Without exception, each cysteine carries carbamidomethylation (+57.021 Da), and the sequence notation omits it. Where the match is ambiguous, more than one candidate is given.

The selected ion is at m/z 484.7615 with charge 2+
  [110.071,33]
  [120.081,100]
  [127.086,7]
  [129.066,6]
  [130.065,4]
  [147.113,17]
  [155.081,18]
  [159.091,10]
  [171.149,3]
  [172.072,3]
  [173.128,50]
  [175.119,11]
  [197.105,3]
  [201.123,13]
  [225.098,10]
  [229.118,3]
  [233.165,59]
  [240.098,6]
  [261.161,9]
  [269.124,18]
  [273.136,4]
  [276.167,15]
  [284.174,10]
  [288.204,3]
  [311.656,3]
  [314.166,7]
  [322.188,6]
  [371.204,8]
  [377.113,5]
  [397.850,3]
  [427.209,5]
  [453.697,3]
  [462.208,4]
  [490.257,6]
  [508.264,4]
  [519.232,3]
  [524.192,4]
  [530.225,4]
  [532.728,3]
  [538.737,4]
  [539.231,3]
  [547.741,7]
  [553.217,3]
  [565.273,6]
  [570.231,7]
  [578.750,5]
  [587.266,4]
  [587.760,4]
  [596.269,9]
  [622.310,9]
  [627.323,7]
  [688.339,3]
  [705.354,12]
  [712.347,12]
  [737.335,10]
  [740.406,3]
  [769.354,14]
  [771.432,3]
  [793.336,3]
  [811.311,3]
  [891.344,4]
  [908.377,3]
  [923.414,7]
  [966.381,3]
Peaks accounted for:
y1 +R	175.119
y2 +T	276.167
y4 +VD	490.257
y5 +H	627.323
y5++	314.166
y6 +L	740.406
b2 +DL	229.118
a2	201.123
imm H	110.071
Proposed peptide: DLLHVDTR (95%)
PTMs: none
Formula: C41H69N13O14
Calculated monoisotopic mass: 967.5087 Da
Bond coverage: 5 of 7
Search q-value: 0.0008
From protein: SLIT and NTRK-like protein 4 (SLITRK4, Q8IW52)
Residues: 730-737
Observed mass: 967.508 Da
Order not shown by the fragments: D1-L2, V5-D6

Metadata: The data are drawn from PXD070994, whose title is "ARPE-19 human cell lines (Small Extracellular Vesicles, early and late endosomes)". Origin (species): Homo sapiens. Sample conditions: strain: ARPE-19; material: small extracellular vesicles. Digestion: trypsin. The peptides were measured on Q Exactive HF.